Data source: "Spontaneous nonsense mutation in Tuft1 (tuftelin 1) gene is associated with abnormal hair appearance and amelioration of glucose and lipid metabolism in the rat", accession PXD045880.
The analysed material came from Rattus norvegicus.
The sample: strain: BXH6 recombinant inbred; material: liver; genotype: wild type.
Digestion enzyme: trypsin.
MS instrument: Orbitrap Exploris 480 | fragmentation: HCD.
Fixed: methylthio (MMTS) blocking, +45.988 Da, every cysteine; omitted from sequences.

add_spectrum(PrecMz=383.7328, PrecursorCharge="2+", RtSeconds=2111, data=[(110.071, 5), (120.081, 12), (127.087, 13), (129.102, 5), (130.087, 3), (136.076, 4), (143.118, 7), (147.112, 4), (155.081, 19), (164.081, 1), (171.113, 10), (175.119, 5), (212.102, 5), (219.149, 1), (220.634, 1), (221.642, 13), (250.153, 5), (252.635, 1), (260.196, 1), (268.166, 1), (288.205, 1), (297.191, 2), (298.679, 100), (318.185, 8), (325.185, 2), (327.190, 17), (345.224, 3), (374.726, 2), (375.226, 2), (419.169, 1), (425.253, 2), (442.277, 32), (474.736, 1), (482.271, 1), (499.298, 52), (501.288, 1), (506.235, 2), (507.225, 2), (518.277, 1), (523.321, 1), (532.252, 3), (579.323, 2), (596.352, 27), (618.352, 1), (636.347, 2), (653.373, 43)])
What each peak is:
175.119: y_1
288.205: y_2
345.224: y_3
442.277: y_4
221.642: y_4^2
499.298: y_5
250.153: y_5^2
596.352: y_6
298.679: y_6^2
653.373: y_7
327.190: y_7^2
171.113: b_2
268.166: b_3
325.185: b_4
425.253: y_4-NH3
482.271: y_5-NH3
579.323: y_6-NH3
636.347: y_7-NH3
143.118: a_2
297.191: a_4
374.726: prec-H2O^2
127.087: int. GP-CO
155.081: int. GP
212.102: int. GPG
Candidate: LGPGPGLR (almost certain)
PTMs: none
Calculated monoisotopic mass: 765.4497 Da
Source protein: Transferrin receptor protein 2 (Tfr2, B2GUY2)
Species: Rattus norvegicus
Neutral mass: 765.451 Da